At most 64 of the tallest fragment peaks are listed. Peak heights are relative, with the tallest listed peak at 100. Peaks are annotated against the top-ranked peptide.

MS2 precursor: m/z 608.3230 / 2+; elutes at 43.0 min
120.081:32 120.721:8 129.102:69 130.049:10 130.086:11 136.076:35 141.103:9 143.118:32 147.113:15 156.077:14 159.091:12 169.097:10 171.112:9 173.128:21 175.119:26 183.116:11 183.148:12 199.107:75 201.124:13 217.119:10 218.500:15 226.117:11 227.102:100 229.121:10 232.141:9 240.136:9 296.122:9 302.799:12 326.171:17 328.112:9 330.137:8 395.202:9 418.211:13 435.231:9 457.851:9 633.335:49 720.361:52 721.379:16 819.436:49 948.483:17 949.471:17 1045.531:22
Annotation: {"y1 +R": 175.119, "y3 +PY": 435.231, "y5 +PT": 633.335, "y6 +S": 720.361, "y7 +V": 819.436, "y8 +E": 948.483, "y9 +P": 1045.531, "b2 +GI": 171.112, "y3-17": 418.211, "a2": 143.118, "internal-PEV": 326.171, "imm(Y)": 136.076}
Proposed sequence: GIPEVSPTPYR
Certainty: 0.99
Modified residues: none | Elemental formula: C55H86N14O17 | Mass error: +1.6 ppm | Share of listed intensity explained: 37% | Cleavages seen: 7 of 10 | Protein: Protein kinase domain-containing protein (NFIA_084270, A1DGG8) | Protein positions: 1245-1255 | Order not fixed by the main ion series: G1-I2, P7-T8, P9-Y10

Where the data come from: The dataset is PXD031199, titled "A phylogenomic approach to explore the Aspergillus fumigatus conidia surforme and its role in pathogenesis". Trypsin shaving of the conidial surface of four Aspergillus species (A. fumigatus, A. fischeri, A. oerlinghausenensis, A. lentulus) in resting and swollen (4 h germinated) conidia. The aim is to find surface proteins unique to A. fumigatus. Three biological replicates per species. Experimental condition: material: conidial surface peptides (trypsin shaving); medium: potato dextrose agar. Protease: trypsin. MS instrument: Q Exactive HF.